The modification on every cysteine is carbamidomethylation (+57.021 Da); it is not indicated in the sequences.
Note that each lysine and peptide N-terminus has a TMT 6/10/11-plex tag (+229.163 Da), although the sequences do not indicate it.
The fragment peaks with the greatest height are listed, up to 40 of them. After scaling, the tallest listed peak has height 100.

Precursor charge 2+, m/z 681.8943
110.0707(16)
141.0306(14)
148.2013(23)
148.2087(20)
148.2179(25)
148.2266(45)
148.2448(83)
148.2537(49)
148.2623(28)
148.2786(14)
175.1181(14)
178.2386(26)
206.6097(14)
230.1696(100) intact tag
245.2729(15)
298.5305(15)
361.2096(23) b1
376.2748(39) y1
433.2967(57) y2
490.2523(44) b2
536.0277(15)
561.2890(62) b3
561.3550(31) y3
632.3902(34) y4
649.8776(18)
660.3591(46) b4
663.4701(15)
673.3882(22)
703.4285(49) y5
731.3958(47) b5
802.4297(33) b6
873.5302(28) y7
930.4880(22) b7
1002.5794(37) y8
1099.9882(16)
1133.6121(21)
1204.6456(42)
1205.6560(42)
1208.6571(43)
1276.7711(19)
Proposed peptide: MEAVAAQGK (very high, 99%)
Mods: only the fixed ones; Matched intensity: 50%; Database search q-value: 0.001; Observed mass: 1361.774 Da; Order not fixed by the main ion series: none

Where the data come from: Sample from Felis catus. Digestion enzyme: trypsin. Analysis was carried out on Orbitrap Fusion Lumos.